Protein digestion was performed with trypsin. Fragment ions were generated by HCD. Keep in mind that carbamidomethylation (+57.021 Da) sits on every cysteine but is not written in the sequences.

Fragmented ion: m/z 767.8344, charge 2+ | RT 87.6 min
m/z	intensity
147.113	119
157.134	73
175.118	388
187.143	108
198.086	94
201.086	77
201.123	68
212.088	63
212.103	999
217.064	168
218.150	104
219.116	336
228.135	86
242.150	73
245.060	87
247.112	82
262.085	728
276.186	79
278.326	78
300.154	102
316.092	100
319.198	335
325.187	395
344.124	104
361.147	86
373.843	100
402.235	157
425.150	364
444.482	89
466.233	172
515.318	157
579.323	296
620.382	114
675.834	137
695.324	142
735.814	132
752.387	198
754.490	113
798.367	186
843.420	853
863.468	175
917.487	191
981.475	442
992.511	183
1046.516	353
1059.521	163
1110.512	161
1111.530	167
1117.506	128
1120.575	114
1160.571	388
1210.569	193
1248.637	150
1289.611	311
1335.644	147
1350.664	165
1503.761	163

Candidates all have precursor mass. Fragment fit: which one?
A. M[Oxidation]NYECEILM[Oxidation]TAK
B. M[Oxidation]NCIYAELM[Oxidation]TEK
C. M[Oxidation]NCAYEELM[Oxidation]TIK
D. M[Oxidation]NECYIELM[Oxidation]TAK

Option A: M[Oxidation]NYECEILM[Oxidation]TAK.

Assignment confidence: confident, 99%
Fragment matches:
mz,ion
147.113,y1
198.086,b2-CH4SO
201.123,y2-NH3
218.150,y2
245.060,b2-NH3
262.085,b2
319.198,y3
402.235,y4-CH4SO
425.150,b3
466.233,y4
515.318,y5-CH4SO
579.323,y5
981.475,y8
1046.516,y9-CH4SO
1110.512,y9